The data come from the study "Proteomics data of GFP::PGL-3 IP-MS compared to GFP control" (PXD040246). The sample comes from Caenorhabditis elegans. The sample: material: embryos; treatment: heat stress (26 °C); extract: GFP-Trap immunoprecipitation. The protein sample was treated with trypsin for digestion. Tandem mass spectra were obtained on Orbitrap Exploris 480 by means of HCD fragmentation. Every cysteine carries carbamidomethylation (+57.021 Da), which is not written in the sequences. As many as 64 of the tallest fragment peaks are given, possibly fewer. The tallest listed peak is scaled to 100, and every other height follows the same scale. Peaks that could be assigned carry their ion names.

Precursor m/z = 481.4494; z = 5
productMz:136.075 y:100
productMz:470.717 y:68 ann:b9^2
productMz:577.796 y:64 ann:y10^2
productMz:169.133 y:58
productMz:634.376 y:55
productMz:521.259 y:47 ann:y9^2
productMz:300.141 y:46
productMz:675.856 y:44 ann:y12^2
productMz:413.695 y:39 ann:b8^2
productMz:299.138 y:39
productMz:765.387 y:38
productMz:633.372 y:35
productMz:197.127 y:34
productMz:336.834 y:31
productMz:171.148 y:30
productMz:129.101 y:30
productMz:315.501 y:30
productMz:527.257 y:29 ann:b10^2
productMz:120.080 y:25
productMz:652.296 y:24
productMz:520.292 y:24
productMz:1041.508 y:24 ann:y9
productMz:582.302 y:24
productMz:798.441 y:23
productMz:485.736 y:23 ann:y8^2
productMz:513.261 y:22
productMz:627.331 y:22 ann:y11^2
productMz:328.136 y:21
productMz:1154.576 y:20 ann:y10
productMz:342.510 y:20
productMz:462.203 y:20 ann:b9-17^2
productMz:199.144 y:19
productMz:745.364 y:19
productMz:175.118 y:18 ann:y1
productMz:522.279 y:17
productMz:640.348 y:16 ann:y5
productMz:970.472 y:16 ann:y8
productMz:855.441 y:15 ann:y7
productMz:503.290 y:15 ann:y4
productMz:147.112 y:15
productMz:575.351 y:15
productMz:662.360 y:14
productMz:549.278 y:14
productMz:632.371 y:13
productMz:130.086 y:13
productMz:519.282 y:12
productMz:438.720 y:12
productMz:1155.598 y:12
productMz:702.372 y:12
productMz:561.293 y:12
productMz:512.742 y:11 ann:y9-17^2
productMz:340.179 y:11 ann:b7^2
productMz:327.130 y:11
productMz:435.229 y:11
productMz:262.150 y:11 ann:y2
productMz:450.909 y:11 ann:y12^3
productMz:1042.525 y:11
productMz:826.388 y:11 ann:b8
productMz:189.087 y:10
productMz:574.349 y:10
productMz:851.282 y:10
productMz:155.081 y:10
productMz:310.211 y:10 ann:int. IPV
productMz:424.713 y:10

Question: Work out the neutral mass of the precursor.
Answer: Taking the proton mass 1.00728 off the m/z and then multiplying by 5 gives 2402.211 Da.

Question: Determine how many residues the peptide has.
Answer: Number of residues: 22.

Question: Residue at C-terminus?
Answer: R (arginine).

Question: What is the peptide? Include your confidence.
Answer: KHGGLGEM[Oxidation]NIPVLADTNHQISR
Conf.: very strong

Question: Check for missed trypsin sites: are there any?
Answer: 1 found, after K1.